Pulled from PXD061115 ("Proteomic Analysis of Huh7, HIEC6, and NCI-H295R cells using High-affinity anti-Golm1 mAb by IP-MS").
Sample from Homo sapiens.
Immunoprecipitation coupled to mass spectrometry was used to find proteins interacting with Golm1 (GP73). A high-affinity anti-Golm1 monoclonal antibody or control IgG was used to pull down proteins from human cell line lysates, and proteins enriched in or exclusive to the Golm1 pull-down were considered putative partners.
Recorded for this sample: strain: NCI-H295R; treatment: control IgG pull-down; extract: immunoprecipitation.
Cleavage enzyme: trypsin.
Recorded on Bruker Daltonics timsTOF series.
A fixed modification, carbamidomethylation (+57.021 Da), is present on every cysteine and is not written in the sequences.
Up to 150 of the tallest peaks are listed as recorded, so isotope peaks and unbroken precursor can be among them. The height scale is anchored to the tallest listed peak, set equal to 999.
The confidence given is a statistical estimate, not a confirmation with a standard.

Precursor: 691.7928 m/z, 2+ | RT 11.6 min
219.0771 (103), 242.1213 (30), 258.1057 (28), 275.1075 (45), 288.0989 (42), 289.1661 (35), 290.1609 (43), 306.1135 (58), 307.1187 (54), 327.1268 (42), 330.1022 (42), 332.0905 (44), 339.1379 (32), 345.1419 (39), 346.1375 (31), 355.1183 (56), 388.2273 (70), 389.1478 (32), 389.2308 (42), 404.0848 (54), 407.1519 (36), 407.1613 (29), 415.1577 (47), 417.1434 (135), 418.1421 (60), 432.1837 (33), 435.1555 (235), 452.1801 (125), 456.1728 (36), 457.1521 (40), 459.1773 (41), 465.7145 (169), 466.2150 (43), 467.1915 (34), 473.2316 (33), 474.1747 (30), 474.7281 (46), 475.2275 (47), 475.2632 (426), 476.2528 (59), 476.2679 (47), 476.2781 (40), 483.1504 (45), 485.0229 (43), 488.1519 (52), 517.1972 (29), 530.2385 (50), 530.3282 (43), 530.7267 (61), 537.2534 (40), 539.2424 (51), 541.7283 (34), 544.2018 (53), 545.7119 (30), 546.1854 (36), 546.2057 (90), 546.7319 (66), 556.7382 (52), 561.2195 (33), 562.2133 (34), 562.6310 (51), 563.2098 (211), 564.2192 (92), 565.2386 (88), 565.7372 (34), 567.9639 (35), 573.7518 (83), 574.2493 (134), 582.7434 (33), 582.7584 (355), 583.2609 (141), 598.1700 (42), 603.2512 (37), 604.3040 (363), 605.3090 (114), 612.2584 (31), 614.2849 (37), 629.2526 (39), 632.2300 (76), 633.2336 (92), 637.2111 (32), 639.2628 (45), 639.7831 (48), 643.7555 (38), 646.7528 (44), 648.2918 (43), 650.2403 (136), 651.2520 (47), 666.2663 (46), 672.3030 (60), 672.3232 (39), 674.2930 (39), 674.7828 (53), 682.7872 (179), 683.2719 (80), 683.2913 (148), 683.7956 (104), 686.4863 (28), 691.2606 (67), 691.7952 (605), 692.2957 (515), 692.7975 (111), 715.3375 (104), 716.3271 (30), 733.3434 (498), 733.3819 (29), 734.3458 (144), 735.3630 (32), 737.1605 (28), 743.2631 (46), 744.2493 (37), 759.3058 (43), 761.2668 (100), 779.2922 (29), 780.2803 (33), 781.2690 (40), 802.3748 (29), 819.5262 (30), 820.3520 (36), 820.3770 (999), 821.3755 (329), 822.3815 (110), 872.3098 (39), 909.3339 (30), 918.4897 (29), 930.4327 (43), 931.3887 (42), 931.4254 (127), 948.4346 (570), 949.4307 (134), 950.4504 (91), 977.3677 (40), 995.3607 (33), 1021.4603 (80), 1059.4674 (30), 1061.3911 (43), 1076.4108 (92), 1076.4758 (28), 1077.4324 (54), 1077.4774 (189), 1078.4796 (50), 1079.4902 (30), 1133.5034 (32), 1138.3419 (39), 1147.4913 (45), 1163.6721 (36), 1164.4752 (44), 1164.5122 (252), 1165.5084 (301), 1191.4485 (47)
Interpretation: SMSEQSEESVGGR
Est. probability: 0.99
Also possible: nothing close
PTMs: none
Chemical formula: C52H87N17O25S
Intensity explained: 71%
Backbone bonds with an ion: 10 of 12
Organism: Homo sapiens
Termini: one end was not made by the enzyme
Labelled peaks:
mz,ion
219.0771,b2
258.1057,int(EQ)
288.0989,b3-18
289.1661,y3
306.1135,b3
327.1268,int(SEQ-18)
345.1419,int(SEQ)
388.2273,y4
407.1613,a4
417.1434,b4-18
435.1555,b4
465.7145,y9-18^2
466.2150,y9-18^2 iso1
474.7281,y9^2
475.2275,y9^2 iso1
475.2632,y5
476.2679,y5 iso1
530.2385,y10-18^2
530.7267,y10-17^2
539.2424,y10^2
546.1854,b5-17
563.2098,b5
573.7518,y11-18^2
574.2493,y11-17^2
582.7584,y11^2
583.2609,y11^2 iso1
604.3040,y6
605.3090,y6 iso1
632.2300,b6-18
639.2628,y12-18^2
648.2918,y12^2
650.2403,b6
682.7872,prec-18^2
683.2719,prec-17^2
683.2913,prec-18^2 iso1
683.7956,prec-18^2 iso2
691.7952,prec^2
692.2957,prec^2 iso1
692.7975,prec^2 iso2
715.3375,y7-18
716.3271,y7-17
733.3434,y7
734.3458,y7 iso1
761.2668,b7-18
779.2922,b7
802.3748,y8-18
820.3770,y8
821.3755,y8 iso1
822.3815,y8 iso2
930.4327,y9-18
931.4254,y9-17
948.4346,y9
949.4307,y9 iso1
977.3677,b9-18
995.3607,b9
1059.4674,y10-18
1076.4108,b10-18
1077.4774,y10
1078.4796,y10 iso1
1079.4902,y10 iso2
1147.4913,y11-17
1164.5122,y11
1165.5084,y11 iso1
1191.4485,b12-17